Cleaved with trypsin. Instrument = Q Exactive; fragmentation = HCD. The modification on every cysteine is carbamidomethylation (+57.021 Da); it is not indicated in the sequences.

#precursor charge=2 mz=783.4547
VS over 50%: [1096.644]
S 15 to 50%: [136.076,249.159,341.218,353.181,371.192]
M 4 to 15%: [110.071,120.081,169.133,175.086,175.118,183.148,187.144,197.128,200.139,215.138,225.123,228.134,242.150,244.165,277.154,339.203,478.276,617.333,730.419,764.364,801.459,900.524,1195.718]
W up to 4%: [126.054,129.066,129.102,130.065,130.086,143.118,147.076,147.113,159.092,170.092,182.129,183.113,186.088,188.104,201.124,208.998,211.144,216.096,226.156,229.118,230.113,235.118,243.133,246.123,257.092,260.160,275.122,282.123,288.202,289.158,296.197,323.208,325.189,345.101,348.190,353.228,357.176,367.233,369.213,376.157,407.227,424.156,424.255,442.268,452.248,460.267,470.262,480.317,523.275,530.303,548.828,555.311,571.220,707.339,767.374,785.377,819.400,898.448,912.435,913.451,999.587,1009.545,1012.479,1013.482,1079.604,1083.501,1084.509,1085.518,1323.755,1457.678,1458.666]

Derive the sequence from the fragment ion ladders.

Charge 2+ and m/z 783.4547 put the neutral mass of the precursor at 1564.895 Da.

In the y series, reading runs from the C-terminus and begins at water plus a proton (19.018):
y1 175.118: +156.100 = R
y2 289.158: +114.040 = N
y4 530.303: +241.145 = possibly L/I + Q (order not shown)
y5 617.333: +87.030 = S
y6 730.419: +113.086 = L/I
y7 801.459: +71.040 = A
y8 900.524: +99.065 = V
y9 999.587: +99.063 = V
y10 1096.644: +97.057 = P
y11 1195.718: +99.074 = V
MH+ minus the last y ion: 370.18 = a stretch of undetermined residues

b ladder, read from the N-terminal end, beginning with a proton (1.007):
b2 243.133: +242.126 = possibly E + L/I, or K + N (order not shown)
b3 371.192: +128.059 = Q
b4 470.262: +99.070 = V

Together the steps give [242.126]QVPVVALS[241.145]NR, with each open stretch written as its mass. Leu and Ile weigh the same, so both are written L.

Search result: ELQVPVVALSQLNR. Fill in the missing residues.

242.126 Da is EL, whose residues add up to 242.127.
241.145 Da is QL, whose residues add up to 241.143.
Whole peptide: calculated 1564.894 Da, measured 1564.895.

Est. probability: 0.99
Fragment annotation:
mz,ion
1096.644,y10
371.192,b3
353.181,b3-H2O
341.218,internal-LQV
225.123,b2-H2O
197.128,internal-VP
900.524,y8
801.459,y7
215.138,a2
1195.718,y11
730.419,y6
242.150,internal-LQ
617.333,y5
169.133,internal-VP-CO
175.118,y1
200.139,internal-QV-CO
228.134,internal-QV
1079.604,y10-NH3
999.587,y9
243.133,b2
367.233,internal-PVVA
183.113,internal-LS-H2O
296.197,internal-VPV
470.262,b4
325.189,internal-QVP
452.248,b4-H2O
548.828,y10^2
442.268,a4
530.303,y4
424.255,internal-QVPV
1323.755,y12
289.158,y2
201.124,internal-LS
188.104,internal-SQ-CO
480.317,internal-PVVAL
216.096,internal-SQ